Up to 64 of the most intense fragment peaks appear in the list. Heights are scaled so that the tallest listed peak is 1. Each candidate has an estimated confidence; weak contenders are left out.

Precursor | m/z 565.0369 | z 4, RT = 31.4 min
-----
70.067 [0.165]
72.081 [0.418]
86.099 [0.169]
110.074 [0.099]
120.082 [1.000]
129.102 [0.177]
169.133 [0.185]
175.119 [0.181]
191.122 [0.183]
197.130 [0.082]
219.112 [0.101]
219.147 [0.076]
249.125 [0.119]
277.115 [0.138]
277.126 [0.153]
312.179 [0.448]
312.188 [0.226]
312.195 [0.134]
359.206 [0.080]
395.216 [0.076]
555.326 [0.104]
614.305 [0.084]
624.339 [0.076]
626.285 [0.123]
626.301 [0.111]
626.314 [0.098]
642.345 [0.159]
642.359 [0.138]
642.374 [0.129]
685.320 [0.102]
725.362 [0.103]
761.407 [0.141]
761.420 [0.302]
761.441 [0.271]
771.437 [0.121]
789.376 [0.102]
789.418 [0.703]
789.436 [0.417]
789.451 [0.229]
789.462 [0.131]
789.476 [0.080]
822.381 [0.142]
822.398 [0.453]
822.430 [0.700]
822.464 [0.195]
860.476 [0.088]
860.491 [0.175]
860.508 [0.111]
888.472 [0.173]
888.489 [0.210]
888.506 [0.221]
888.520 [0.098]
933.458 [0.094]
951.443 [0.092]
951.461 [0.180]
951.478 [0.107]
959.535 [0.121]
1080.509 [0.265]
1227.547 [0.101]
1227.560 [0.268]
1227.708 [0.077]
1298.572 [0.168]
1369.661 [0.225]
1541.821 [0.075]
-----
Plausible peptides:
  VDAEQAKIAEDAGAVAVMALER | weak, 45%
Fragment matches: 72.081 -> immonium V, 86.099 -> immonium L/I, 175.119 -> y1, 395.216 -> y7++, 685.320 -> b14++, 789.436 -> y7, 822.430 -> y16++, 888.489 -> y8, 959.535 -> y9, 1369.661 -> b14

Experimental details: Sample: Streptomyces globisporus. Streptomyces isolates from the rhizosphere of wild medicinal plants are screened for novel bioactive compounds, with shotgun proteomics used to support discovery and characterization. Isolates were grown in ISP-4 broth for three days and their intracellular proteins were profiled. Experimental condition: material: mycelium; setting: rhizosphere isolate of wild medicinal plants; medium: ISP-4 broth; time: 3 days growth; extract: intracellular proteins, tryptic digest. Protease: trypsin. Acquisition instrument: TripleTOF 5600.